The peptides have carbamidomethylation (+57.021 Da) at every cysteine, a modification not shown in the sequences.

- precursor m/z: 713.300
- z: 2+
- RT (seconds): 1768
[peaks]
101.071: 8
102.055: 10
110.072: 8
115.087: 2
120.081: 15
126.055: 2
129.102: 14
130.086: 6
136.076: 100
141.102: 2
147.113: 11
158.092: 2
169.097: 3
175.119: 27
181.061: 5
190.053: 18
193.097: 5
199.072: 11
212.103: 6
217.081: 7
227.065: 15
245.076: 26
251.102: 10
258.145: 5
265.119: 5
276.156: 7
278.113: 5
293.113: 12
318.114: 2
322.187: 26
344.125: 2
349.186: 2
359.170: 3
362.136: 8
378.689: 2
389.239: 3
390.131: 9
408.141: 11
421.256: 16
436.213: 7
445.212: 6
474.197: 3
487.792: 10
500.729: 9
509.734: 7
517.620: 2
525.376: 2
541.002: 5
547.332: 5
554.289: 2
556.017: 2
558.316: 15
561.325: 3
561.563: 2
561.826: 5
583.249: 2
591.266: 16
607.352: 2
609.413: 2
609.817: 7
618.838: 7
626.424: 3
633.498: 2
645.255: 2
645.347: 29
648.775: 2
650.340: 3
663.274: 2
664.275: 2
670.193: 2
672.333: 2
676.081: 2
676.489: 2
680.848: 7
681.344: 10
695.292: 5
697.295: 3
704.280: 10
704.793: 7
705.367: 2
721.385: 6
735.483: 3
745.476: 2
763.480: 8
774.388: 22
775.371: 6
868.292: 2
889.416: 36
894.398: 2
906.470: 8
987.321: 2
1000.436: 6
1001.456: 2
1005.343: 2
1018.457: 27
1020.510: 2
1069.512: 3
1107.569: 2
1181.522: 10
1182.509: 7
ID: EDYEDESHVFR (prob. 0.99)
Modified residues: none
Bond coverage: 10 of 10
Protein's organism: Mus musculus
Annotated peaks:
| m/z | ion |
|---|---|
| 102.055 | a1 |
| 110.072 | imm H |
| 120.081 | imm F |
| 136.076 | imm Y |
| 158.092 | y1-NH3 |
| 175.119 | y1 |
| 217.081 | a2 |
| 227.065 | b2-H2O |
| 245.076 | b2 |
| 265.119 | int(YE-CO) |
| 293.113 | int(YE) |
| 322.187 | y2 |
| 378.689 | y6-H2O 2+ |
| 390.131 | b3-H2O |
| 408.141 | b3 |
| 421.256 | y3 |
| 445.212 | y7 2+ |
| 500.729 | y8-H2O 2+ |
| 509.734 | y8 2+ |
| 558.316 | y4 |
| 591.266 | y9 2+ |
| 645.347 | y5 |
| 648.775 | y10 2+ |
| 704.793 | parent-NH3 2+ |
| 774.388 | y6 |
| 868.292 | b7 |
| 889.416 | y7 |
| 1005.343 | b8 |
| 1018.457 | y8 |
| 1181.522 | y9 |

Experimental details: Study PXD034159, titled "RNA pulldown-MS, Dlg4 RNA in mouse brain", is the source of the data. Organism(s): Mus musculus. The sample: material: brain lysate; extract: RNA pulldown eluate (biotin elution). The protease here was trypsin. Spectra from Q Exactive HF.